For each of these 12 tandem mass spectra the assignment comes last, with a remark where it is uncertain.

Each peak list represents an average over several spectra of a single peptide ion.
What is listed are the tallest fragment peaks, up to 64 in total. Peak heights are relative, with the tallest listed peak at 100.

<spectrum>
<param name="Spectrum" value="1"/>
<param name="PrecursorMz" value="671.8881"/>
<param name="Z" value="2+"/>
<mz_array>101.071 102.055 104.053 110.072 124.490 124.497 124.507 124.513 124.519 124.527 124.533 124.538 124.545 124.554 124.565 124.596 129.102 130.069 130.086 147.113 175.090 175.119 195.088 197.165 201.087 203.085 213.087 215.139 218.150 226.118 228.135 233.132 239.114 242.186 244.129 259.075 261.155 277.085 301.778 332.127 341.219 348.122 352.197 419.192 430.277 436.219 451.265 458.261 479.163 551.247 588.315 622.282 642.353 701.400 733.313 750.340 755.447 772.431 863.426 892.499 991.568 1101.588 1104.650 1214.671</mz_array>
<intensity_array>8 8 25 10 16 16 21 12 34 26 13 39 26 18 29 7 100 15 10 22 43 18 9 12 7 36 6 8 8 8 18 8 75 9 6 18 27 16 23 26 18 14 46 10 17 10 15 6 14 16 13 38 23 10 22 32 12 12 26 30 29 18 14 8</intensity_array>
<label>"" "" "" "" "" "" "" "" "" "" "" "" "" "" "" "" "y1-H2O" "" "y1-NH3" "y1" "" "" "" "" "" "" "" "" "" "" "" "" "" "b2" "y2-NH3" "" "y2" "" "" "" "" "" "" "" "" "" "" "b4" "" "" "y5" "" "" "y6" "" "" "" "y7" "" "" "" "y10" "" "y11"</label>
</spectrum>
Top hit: KLTDLAINNVNK
Estimated confidence: 0.90
Matched intensity: 19%

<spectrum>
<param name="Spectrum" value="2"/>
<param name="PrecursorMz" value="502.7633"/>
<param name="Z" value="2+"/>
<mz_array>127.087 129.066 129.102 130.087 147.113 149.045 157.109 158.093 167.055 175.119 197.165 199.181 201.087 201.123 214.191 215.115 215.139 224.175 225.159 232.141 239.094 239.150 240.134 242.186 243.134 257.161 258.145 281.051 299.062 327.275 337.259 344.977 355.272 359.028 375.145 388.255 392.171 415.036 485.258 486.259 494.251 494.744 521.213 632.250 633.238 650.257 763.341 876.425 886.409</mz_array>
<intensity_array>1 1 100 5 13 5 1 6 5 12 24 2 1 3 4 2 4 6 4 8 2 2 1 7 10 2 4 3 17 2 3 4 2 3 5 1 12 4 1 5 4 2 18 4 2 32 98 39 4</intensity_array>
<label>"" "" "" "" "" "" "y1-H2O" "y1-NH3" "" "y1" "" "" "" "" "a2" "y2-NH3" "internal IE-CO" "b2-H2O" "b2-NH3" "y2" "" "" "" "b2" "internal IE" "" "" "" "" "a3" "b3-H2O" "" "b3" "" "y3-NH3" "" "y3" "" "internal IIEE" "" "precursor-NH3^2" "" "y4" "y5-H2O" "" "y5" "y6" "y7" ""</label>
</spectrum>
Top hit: KIIEEC(+57.02)GR
Estimated confidence: 0.99
Matched intensity: 57%

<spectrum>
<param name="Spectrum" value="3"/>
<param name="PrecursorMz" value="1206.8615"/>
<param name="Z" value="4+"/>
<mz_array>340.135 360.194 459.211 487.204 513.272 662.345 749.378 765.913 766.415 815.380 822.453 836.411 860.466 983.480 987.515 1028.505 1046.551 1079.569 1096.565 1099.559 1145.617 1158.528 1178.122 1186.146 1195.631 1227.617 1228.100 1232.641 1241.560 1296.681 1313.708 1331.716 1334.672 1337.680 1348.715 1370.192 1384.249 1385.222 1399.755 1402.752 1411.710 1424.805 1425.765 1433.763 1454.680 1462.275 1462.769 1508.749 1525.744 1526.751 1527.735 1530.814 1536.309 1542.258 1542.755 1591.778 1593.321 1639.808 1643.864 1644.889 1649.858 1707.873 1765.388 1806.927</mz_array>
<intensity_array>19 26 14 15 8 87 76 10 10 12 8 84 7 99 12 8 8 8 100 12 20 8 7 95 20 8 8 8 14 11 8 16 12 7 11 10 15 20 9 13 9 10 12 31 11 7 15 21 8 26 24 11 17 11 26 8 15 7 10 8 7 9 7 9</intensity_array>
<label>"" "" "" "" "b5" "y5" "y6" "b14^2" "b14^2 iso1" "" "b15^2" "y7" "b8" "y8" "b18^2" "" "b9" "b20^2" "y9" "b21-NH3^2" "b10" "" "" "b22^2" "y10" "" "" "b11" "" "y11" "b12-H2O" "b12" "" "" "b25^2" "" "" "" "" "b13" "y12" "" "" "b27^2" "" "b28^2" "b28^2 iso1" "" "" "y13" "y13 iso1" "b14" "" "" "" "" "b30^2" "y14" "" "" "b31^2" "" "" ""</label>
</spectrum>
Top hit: LAEQAPIHWVSVAQIENSLAGRPPMAVGFDIDDTVLFSSPGFWR
Estimated confidence: 0.99
Matched intensity: 70%

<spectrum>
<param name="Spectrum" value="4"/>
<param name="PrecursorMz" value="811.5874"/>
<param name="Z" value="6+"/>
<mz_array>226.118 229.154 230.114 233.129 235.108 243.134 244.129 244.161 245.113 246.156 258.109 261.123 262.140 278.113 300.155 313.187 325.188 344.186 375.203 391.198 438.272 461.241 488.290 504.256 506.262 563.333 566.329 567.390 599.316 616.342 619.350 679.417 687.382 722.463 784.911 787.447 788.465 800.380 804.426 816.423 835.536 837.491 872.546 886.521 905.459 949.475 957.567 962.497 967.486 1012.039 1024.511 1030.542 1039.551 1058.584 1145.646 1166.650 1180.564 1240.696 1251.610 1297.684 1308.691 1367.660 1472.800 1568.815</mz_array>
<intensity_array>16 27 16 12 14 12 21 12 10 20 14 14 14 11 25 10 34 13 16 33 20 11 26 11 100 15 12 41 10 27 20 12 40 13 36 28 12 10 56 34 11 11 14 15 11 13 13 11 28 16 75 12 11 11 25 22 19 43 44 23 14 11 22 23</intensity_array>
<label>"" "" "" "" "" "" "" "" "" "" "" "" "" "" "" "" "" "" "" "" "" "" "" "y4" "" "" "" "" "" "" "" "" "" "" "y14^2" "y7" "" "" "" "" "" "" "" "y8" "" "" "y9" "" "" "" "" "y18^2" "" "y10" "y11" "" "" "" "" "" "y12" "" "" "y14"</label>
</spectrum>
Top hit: LAAC(+57.02)AQRVFHTQVRIGAPLN(+0.98)ITGLTDYAQEPYYSTAVGLLHYGK
Estimated confidence: 0.60

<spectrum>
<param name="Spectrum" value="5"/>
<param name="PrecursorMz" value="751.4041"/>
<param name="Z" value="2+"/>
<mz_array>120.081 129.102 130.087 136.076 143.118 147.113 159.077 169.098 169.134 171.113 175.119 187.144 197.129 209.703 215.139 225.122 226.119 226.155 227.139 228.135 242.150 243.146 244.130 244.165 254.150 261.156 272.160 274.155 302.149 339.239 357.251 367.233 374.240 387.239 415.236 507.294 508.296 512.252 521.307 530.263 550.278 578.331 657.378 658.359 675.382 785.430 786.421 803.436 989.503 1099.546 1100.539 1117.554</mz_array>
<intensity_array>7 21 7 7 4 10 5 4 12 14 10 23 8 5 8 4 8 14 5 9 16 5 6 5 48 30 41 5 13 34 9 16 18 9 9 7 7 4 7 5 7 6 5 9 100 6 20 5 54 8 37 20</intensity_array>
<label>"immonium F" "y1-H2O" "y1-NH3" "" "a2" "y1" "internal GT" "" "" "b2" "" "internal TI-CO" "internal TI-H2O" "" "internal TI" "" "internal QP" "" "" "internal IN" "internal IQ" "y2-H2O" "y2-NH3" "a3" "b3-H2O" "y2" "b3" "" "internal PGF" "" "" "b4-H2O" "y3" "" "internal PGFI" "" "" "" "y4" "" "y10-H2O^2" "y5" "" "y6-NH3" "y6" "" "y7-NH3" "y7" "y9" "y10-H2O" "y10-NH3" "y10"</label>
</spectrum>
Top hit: LGTIQGEQPGFINK
Estimated confidence: 0.99
Matched intensity: 80%

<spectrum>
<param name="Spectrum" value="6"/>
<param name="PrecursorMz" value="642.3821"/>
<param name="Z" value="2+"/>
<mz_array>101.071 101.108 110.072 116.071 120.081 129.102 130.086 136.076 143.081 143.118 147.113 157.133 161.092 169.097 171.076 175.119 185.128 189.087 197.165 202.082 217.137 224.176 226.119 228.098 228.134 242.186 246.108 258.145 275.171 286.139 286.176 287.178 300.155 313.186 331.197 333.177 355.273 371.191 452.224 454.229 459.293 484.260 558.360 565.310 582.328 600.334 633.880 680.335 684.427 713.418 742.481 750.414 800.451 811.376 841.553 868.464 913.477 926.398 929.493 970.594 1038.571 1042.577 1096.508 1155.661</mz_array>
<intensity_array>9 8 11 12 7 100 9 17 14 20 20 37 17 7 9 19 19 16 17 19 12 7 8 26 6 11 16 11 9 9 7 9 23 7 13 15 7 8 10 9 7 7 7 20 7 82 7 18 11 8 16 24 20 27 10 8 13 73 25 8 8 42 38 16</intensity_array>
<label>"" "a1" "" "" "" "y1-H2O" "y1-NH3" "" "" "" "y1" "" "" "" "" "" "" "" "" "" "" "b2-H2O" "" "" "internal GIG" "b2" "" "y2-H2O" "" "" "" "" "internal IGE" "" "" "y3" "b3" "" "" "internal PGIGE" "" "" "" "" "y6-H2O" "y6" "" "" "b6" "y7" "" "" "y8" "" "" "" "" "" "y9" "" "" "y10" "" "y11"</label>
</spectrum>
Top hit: KLLESIPGIGEK
Estimated confidence: 0.99
Matched intensity: 39%

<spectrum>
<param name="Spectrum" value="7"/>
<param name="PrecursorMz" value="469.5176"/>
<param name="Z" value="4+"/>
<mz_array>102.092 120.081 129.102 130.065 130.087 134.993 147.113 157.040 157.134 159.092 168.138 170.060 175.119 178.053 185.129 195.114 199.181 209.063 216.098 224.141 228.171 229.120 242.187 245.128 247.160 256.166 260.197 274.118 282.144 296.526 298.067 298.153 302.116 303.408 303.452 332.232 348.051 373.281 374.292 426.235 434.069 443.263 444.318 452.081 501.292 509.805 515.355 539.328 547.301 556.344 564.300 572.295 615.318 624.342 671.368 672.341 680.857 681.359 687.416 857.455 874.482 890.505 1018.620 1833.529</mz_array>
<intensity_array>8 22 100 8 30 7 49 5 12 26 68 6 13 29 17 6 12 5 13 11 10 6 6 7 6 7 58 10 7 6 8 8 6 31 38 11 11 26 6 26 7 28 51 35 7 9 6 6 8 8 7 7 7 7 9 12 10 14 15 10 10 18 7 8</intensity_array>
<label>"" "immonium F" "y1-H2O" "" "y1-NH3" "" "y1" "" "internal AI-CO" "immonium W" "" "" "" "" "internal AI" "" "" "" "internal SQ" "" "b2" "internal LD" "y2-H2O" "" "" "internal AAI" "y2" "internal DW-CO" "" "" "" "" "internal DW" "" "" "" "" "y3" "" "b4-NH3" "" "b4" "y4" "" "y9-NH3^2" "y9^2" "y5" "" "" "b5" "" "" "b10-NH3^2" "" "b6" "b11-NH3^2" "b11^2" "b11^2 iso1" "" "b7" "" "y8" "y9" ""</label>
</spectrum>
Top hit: KVSQLDWKFNNAAIIK
Estimated confidence: 0.99
Matched intensity: 59%

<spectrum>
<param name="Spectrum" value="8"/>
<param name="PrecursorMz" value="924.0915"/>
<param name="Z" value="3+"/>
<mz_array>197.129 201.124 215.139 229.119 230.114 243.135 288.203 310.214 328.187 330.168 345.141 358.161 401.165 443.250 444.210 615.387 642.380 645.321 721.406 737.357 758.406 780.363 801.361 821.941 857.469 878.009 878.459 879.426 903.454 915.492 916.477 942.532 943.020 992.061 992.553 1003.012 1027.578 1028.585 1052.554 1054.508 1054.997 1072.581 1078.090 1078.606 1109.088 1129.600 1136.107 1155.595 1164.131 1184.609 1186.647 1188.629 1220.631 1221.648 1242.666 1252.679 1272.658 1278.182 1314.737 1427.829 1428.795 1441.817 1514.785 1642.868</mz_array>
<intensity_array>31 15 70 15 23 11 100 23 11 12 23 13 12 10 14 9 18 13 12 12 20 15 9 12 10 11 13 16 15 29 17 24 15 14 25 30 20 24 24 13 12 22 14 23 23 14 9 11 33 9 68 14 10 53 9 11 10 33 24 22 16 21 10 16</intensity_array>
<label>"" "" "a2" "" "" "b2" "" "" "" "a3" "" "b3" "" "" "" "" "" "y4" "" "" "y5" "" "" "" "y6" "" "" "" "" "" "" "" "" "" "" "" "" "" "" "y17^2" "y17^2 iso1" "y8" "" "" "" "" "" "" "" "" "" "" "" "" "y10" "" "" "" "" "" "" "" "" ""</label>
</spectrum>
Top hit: LEDTGM(+15.99)GEQMQEYAVSQVLHWFR
Estimated confidence: 0.80
Other contenders: LEDTGMGEQM(+15.99)QEYAVSQVLHWFR (0.05)

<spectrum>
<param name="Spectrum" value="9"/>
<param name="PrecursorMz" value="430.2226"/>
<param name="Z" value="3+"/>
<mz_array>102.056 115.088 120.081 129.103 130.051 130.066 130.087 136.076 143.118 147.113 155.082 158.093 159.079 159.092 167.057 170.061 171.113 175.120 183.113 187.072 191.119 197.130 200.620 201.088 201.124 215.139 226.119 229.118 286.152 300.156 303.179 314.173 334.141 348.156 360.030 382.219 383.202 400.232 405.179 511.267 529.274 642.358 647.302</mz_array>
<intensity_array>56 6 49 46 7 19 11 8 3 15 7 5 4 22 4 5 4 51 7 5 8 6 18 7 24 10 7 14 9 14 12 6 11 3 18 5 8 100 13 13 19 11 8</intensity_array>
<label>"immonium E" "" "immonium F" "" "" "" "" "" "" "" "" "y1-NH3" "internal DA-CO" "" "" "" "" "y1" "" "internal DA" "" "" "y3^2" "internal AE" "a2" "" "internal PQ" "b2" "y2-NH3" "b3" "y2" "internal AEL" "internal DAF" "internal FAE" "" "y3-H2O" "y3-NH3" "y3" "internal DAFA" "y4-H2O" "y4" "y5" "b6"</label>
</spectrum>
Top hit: LDAFAELEPQR
Estimated confidence: 0.99
Matched intensity: 70%

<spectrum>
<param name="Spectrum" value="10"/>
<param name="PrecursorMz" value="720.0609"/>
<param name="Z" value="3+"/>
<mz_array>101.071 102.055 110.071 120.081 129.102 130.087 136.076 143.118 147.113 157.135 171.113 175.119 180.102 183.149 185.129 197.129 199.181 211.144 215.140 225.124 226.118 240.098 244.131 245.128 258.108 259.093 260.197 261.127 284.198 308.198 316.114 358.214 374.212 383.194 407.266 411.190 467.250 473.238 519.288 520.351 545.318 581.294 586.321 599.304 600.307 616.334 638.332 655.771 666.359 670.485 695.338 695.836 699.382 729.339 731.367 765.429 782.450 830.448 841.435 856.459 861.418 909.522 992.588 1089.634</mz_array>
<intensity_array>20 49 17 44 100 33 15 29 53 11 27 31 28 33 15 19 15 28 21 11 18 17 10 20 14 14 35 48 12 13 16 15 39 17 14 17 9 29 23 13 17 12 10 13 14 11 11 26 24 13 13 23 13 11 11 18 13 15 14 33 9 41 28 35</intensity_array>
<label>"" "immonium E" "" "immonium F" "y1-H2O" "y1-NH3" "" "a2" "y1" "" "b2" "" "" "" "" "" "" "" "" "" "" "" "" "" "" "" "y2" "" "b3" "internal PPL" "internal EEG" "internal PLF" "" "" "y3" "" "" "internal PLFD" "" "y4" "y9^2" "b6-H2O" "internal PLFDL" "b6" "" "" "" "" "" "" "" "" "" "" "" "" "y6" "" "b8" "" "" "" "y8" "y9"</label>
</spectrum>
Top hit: LGIEEGIELN(+0.98)PPLFDLFLK
Estimated confidence: 0.99
Matched intensity: 44%

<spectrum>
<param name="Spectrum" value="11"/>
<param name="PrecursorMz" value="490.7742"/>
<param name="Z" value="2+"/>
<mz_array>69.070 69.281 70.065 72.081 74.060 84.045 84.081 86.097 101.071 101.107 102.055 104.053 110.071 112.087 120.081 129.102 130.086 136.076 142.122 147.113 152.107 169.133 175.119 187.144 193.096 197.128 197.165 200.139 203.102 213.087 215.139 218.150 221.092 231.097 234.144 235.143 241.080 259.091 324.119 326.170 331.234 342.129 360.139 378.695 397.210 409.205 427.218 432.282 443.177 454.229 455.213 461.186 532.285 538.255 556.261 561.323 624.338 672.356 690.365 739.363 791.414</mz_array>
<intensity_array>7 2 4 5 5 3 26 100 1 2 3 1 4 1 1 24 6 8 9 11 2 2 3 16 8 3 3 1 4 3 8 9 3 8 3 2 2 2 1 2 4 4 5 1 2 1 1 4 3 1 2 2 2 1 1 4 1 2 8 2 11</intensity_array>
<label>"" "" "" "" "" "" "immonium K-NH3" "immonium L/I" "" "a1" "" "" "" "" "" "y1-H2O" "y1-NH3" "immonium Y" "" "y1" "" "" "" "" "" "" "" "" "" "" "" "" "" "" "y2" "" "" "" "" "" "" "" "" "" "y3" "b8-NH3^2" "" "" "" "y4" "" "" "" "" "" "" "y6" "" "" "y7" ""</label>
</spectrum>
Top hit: KIN(+0.98)GLGYSK
Estimated confidence: 0.99
Matched intensity: 50%

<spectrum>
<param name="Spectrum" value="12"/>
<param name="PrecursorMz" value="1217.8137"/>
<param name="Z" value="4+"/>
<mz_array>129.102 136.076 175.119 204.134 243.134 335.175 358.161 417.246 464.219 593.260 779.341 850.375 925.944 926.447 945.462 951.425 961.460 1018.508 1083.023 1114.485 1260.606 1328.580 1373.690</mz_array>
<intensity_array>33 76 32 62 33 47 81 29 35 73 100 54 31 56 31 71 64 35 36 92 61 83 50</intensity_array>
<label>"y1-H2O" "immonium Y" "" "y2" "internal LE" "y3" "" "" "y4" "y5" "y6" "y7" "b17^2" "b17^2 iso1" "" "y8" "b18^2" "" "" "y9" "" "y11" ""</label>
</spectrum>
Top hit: KGVISFEKGDEDTIMEAALEAGAEDVVTYDDGAIDVYTAWEEMGK
Estimated confidence: 0.90
Matched intensity: 72%

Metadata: Sample origin: Escherichia coli. Fragmentation used: HCD.